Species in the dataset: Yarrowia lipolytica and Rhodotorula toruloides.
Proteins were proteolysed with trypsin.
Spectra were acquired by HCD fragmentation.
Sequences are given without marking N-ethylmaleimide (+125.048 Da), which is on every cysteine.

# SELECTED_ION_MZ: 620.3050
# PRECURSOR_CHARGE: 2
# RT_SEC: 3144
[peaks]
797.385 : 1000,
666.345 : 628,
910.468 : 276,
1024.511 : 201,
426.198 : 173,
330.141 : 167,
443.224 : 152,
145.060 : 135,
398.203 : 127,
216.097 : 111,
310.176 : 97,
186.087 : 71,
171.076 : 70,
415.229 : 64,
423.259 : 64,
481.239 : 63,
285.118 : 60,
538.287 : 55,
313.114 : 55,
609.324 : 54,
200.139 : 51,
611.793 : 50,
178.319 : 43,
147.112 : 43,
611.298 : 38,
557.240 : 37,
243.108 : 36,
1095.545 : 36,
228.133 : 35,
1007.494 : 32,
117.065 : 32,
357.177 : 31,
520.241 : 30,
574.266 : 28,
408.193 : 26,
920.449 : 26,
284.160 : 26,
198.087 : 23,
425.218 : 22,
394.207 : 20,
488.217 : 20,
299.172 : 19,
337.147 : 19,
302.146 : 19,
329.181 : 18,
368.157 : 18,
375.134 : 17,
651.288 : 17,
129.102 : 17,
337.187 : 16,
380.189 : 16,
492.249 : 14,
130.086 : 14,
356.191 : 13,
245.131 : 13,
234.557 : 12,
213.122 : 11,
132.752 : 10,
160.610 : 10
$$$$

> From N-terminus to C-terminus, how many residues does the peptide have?
12 residues long.

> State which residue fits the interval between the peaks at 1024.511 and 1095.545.
The observed gap, 71.034, agrees with the residue mass of alanine (A), 71.037.

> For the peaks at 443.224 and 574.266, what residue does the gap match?
That is a gap of 131.042, so it matches methionine (M) (residue mass 131.040).

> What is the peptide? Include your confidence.
SGANLMGADLYK, confident

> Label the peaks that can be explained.
* 797.385 = y7
* 666.345 = y6
* 910.468 = y8
* 1024.511 = y9
* 426.198 = b5-NH3
* 330.141 = b4
* 443.224 = b5
* 145.060 = b2
* 216.097 = b3
* 310.176 = y2
* 186.087 = internal AN
* 415.229 = a5
* 423.259 = y3
* 538.287 = y4
* 313.114 = b4-NH3
* 609.324 = y5
* 200.139 = internal NL-CO
* 611.793 = precursor-NH3++
* 147.112 = y1
* 611.298 = precursor-H2O++
* 557.240 = b6-NH3
* 243.108 = internal GAN
* 1095.545 = y10
* 228.133 = internal NL
* 1007.494 = y9-NH3
* 117.065 = a2
* 357.177 = internal GADL
* 574.266 = b6
* 198.087 = b3-H2O
* 425.218 = b5-H2O
* 299.172 = internal ANL
* 302.146 = a4
* 375.134 = internal MGAD
* 129.102 = y1-H2O
* 130.086 = y1-NH3
* 356.191 = internal GANL
* 245.131 = internal LM

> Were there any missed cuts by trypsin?
Zero.

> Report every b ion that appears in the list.
b2, b3, b4, b5 and b6.

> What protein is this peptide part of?
Cullin-1 (AAT19DRAFT_10797, A0A2S9ZY05, Rhodotorula toruloides), residues 74 to 85; number of other genes with the same peptide: 2.